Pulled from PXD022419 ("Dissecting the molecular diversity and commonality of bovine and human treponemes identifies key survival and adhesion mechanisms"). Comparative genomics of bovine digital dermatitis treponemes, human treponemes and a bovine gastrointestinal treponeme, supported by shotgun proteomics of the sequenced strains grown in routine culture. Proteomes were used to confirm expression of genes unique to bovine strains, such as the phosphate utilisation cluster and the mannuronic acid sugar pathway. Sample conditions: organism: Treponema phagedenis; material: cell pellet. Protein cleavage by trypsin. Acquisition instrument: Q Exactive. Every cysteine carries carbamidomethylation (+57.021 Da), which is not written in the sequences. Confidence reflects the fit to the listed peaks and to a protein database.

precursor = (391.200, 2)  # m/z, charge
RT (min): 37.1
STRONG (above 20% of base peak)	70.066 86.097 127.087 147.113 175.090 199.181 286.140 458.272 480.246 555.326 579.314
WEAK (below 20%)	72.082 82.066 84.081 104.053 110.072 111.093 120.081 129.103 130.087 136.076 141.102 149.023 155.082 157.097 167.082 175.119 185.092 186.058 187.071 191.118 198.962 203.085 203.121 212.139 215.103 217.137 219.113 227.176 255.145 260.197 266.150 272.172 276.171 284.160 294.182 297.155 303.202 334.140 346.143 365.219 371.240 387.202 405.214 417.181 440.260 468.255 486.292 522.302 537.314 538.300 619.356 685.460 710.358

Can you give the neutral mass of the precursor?
The expression (m/z − 1.00728) × 2 evaluates to 780.385 Da.

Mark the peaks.
| m/z | ion |
|---|---|
| 147.113 | y1 +K |
| 294.182 | y2 +F |
| 365.219 | y3 +A |
| 480.246 | y4 +D |
| 579.314 | y5 +V |
| 710.358 | y6 +M |
| 203.085 | b2 +AM |
| 417.181 | b4 +VD |
| 129.103 | y1-H2O |
| 130.087 | y1-NH3 |
| 276.171 | y2-H2O |
| 175.090 | a2 |
| 286.140 | int VDA |
| 334.140 | int DAF |
| 346.143 | int MVD |
| 72.082 | Imm-V |
| 84.081 | Imm-K-NH3 |
| 104.053 | Imm-M |
| 120.081 | Imm-F |

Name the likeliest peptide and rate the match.
AMVDAFK (almost certain, 99%)

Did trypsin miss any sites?
No.

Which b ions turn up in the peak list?
b2 and b4.